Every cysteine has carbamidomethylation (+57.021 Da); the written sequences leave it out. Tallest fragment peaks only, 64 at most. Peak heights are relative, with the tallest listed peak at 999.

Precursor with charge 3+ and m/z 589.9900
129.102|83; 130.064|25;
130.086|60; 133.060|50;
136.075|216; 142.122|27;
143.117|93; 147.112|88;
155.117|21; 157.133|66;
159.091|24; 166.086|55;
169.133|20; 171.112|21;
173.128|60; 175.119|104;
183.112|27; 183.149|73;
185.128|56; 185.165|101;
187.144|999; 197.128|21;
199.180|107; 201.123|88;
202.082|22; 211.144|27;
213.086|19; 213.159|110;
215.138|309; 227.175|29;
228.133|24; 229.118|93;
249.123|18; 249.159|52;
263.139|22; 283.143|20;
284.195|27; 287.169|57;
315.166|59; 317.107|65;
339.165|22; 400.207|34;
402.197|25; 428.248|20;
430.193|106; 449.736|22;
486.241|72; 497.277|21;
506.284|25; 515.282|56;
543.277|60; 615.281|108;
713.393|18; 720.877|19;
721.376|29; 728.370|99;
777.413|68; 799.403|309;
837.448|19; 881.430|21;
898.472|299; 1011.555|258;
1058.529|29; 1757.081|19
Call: TILDSGGIIVAIEHSSR [high]
Mods: none
Chemical formula: C76H130N22O26
Error: -2.5 ppm
Cleavages seen: 9 of 16
Neutral mass: 1766.948 Da
Order taken from the database: T1-I2, D4-I8, H14-S16
Assignments: y1 = 175.119, y4 = 486.241, y5 = 615.281, y6 = 728.370, y7 = 799.403, y7 2+ = 400.207, y8 = 898.472, y8 2+ = 449.736, y9 = 1011.555, y9 2+ = 506.284, y14 2+ = 720.877, y15 2+ = 777.413, b2 = 215.138, y8-NH3 = 881.430, y9-H2O 2+ = 497.277, b2-H2O = 197.128, a2 = 187.144, int. GI-CO = 143.117, int. AI-CO = 157.133, int. GI = 171.112, int. AI = 185.128, int. IV-CO = 185.165, int. IL-CO = 199.180, int. LD-CO = 201.123, int. SGG = 202.082, int. IV = 213.159, int. IL = 227.175, int. GGI = 228.133, int. LD = 229.118, int. GII = 284.195, int. SGGI = 315.166, int. DSGG = 317.107, y14 2+ M+1 = 721.376

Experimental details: Sample source (organism): Homo sapiens. The sample: material: cultured cells; medium: RPMI 1640 with 10% fetal calf serum. Fragment ions were generated by HCD.